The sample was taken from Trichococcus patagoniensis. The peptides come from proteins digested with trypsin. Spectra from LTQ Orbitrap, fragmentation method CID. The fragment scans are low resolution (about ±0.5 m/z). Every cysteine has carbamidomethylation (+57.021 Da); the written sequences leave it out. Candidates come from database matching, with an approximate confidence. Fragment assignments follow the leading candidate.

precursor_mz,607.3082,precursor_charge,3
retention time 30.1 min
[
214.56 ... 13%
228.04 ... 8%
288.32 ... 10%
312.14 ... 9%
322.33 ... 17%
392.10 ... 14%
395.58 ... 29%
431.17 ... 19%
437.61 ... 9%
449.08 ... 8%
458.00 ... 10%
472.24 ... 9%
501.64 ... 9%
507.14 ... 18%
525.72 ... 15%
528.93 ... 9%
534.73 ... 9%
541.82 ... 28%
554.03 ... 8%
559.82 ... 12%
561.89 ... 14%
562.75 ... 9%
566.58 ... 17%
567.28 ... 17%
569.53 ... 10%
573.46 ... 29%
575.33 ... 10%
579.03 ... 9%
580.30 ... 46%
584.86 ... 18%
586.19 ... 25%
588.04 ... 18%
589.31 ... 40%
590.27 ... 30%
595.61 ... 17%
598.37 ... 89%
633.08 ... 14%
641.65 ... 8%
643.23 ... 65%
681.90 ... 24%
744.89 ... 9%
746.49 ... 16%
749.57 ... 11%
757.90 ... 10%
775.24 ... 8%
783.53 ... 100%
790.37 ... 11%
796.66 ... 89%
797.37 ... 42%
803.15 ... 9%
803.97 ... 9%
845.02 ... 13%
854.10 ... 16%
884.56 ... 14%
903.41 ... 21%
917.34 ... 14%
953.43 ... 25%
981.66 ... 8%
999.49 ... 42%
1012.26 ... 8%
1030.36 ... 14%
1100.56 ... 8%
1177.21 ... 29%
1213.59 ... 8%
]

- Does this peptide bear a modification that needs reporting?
  No, none to report.

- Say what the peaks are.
  - y13(2+), 796.66
- y5, 643.23
- b10-H2O(2+), 580.30
- b10(2+), 589.31
- b7(2+) or y6(2+), 395.58
- y11(2+), 681.90
- y7, 903.41
- y5(2+), 322.33
- y14(2+), 854.10
- y12(2+), 746.49
- b9, 1030.36
- b8, 917.34
- y9(2+), 559.82
- y6, 790.37
- y2, 288.32
- b13-H2O(2+), 757.90
- b4, 458.00
- b3-NH3, 312.14
- b2, 228.04
- y9-H2O, 1100.56

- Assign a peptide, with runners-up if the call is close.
  INTEDESKIFPEEIR
Match probability: 99%

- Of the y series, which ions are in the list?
  y2, y5, y6, y7, y9, y11, y12, y13 and y14.

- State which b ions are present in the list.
  b2, b4, b8, b9 and b10.

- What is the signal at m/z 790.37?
  What appears at m/z 790.37 is y6, namely the last 6 residues (FPEEIR), charge 1+.

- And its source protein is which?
  Fructose-1,6-bisphosphatase class 3 (fbp, A0A2T5IN67), residues 290 to 304.